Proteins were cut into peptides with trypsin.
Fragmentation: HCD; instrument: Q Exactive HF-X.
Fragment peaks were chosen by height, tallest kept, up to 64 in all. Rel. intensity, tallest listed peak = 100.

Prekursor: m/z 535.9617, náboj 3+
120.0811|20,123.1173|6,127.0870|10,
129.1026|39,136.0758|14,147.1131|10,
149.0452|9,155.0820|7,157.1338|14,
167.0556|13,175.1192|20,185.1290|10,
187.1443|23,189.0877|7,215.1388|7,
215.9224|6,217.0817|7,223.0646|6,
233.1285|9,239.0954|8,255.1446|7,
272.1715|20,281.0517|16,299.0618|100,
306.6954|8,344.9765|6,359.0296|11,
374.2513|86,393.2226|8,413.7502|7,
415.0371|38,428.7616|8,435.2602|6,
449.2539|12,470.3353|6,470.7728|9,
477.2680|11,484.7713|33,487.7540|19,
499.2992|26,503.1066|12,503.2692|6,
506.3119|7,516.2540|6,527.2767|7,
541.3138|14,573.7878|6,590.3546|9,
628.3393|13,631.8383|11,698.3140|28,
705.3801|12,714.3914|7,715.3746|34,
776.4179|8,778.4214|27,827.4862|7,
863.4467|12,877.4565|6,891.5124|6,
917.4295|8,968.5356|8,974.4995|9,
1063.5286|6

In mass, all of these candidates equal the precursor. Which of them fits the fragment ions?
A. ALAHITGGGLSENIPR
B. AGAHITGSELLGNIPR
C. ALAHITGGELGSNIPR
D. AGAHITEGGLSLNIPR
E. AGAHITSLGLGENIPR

A: ALAHITGGGLSENIPR.

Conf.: 99%
Ion assignments:
  715.3746 y6
  778.4214 b9
  499.2992 y4
  272.1715 y2
  175.1192 y1
  157.1338 a2
  628.3393 y5
  185.1290 b2
  393.2226 b4
  255.1446 y2-NH3
  506.3119 b5
  891.5124 b10